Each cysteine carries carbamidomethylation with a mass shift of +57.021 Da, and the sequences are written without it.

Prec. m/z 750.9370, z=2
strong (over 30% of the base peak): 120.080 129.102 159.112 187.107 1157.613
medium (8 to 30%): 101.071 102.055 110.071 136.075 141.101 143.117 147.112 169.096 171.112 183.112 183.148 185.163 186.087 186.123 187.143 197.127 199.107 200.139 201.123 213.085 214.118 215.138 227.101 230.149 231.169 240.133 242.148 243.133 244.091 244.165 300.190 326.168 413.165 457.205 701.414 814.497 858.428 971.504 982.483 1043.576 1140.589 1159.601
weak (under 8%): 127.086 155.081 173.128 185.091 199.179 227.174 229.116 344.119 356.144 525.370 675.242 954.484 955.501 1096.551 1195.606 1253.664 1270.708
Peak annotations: y2 at 231.169, b2 at 187.107, b3 at 300.190, b7 at 701.414, b8 at 814.497, b10 at 1043.576, b11 at 1157.613, b12 at 1270.708, b2-18 at 169.096, b11-17 at 1140.589, b12-17 at 1253.664, a2 at 159.112, internal DNN at 344.119, internal IDNN at 457.205
Candidate sequences:
  SVLSSKVIDNNIIV: confident
Modified residues: none
Elemental formula: C66H117N17O22
Monoisotopic mass: 1499.8559 Da
Explained intensity: 27%
Backbone bonds with an ion: 7 of 13
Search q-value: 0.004
Protein's organism: Bacillus subtilis

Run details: Sample species: Bacillus subtilis subsp. subtilis str. 168. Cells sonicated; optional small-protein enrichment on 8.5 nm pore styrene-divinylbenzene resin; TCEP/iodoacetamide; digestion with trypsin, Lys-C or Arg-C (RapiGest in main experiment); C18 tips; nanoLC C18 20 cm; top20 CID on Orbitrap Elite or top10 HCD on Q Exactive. The sample: strain: 168 trp+; material: cells (intracellular proteins); extract: Lys-C digest; method: Q Exactive, HCD. Protein cleavage by trypsin. Which fragmentation method? HCD.